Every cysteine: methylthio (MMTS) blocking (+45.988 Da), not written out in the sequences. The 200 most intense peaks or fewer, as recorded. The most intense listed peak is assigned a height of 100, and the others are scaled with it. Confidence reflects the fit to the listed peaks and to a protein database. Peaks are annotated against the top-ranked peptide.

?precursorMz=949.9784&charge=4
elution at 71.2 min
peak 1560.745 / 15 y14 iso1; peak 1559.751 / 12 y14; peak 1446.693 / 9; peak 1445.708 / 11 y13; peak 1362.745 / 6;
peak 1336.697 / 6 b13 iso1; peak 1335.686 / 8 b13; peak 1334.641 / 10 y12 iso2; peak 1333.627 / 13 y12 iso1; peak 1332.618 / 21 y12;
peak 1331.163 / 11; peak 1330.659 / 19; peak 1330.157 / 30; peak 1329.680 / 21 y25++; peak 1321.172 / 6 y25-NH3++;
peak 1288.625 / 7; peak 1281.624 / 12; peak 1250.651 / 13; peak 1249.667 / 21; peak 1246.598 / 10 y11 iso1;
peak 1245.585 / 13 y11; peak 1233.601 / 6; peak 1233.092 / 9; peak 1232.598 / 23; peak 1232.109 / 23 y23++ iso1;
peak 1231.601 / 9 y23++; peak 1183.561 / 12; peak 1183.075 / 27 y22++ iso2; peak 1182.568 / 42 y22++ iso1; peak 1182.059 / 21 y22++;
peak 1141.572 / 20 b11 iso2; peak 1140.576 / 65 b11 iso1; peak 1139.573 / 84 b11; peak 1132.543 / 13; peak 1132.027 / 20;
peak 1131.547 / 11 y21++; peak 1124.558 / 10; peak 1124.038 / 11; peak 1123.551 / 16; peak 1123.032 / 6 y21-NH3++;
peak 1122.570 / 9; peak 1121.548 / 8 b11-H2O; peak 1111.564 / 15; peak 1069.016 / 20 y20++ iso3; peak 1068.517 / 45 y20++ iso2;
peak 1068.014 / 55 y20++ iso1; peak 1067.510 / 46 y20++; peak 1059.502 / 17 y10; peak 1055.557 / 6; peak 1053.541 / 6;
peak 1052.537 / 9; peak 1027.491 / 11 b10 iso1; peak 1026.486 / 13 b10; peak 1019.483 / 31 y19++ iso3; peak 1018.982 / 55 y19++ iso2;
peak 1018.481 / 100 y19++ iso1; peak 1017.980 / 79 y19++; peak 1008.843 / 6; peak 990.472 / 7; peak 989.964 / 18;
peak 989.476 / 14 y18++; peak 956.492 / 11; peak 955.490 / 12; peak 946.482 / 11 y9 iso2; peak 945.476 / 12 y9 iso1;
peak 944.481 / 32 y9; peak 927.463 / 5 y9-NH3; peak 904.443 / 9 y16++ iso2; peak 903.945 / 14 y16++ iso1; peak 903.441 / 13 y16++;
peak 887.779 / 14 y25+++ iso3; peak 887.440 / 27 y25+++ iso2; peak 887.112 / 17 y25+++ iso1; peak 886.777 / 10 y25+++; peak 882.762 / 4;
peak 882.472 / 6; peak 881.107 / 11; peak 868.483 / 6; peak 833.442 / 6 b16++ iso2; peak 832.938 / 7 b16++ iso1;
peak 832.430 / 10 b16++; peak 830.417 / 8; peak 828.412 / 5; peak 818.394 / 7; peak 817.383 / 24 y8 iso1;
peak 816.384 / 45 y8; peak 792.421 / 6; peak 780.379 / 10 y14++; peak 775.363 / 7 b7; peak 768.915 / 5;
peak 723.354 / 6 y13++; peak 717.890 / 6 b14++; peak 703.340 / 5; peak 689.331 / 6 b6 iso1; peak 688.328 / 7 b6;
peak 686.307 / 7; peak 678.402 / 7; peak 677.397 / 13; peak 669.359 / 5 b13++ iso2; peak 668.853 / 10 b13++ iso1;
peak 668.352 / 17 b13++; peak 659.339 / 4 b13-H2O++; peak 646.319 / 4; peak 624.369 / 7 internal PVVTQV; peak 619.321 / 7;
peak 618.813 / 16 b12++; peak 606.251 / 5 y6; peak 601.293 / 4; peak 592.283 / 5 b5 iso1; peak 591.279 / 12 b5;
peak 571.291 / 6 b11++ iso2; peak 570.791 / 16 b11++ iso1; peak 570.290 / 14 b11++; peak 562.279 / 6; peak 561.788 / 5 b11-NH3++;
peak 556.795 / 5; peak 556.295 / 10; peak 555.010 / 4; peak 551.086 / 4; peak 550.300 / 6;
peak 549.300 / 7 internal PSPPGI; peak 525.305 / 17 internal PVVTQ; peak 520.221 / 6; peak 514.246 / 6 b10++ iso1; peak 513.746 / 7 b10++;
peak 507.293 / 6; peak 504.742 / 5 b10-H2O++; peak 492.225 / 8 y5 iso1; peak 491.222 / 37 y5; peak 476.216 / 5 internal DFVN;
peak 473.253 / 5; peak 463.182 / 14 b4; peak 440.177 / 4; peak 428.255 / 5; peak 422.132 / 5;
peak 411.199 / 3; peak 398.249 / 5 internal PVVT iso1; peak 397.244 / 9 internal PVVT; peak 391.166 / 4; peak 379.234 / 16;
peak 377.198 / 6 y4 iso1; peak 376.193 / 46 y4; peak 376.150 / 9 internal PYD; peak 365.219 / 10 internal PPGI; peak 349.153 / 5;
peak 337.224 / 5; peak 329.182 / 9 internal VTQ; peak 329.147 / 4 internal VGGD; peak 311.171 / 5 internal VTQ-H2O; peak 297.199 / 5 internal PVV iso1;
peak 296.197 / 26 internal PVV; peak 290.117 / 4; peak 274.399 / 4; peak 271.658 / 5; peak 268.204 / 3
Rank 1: SPYDKPSPPGIPVVTQVGGDFVNLSWDKPLDDGGSR
Probability correct: 0.99
Molecular formula: C170H258N44O55
Calculated mass: 3795.8744 Da
Precursor error: +2.7 ppm
Explained intensity: 74%
Cleavages seen: 24 of 35
Stretches of unproven order: S1-D4, P8-G10, G19-D20, F21-V22, P29-L30, G33-R36

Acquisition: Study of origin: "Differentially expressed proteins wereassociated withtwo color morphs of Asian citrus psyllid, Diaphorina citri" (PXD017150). Organism(s): Diaphorina citri. Protease: trypsin. Measurements were performed with Q Exactive as the instrument.